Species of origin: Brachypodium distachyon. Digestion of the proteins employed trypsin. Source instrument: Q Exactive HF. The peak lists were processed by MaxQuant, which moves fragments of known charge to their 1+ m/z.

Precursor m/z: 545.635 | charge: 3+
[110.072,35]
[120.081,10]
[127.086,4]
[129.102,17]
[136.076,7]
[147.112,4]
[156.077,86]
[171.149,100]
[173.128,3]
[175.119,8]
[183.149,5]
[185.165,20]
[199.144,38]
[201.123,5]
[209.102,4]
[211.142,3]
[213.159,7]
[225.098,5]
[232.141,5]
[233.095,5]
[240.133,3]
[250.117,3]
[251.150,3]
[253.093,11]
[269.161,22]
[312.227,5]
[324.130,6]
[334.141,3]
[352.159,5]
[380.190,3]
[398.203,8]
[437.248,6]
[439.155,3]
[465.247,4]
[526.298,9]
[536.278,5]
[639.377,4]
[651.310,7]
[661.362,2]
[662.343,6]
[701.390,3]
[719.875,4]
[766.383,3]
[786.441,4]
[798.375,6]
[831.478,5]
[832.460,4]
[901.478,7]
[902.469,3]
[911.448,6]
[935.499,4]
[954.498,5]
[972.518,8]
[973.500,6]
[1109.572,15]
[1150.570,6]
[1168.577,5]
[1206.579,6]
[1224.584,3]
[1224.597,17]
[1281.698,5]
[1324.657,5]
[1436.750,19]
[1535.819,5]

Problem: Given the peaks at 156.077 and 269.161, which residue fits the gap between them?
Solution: It works out to 113.084, which fits leucine or isoleucine (L/I) (residue mass 113.084).

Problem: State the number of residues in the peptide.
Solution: 14 residues in total.

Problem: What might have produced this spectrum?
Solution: {"VVLVDHADFLKELH": "99%"}

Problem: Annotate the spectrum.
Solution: imm(H) (110.072); imm(F) (120.081); y1 (156.077); a2 (171.149); internal VL-CO (185.165); b2 (199.144); internal HA (209.102); internal VL (213.159); internal DH-CO (225.098); y2-H2O (251.150); internal DH (253.093); y2 (269.161); b3 (312.227); internal DHA (324.130); internal ADF (334.141); internal VDH (352.159); y3-H2O (380.190); y3 (398.203); internal DHAD (439.155); internal LVDH (465.247); y4 (526.298); y5 (639.377); y11++ (662.343); y7 (901.478); y8-H2O (954.498); y8 (972.518); y9 (1109.572); y10-H2O (1206.579); y10 (1224.597); y12 (1436.750); y13 (1535.819)

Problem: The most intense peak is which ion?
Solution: m/z 171.149 corresponds to a2, i.e. the first 2 residues (VV), charge 1+, minus CO.

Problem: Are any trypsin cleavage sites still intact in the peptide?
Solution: n = 1; after K11.

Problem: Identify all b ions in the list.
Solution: b2 and b3.

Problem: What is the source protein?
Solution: lactoylglutathione lyase (LOC100838011, I1I0X2), residues 278 to 291.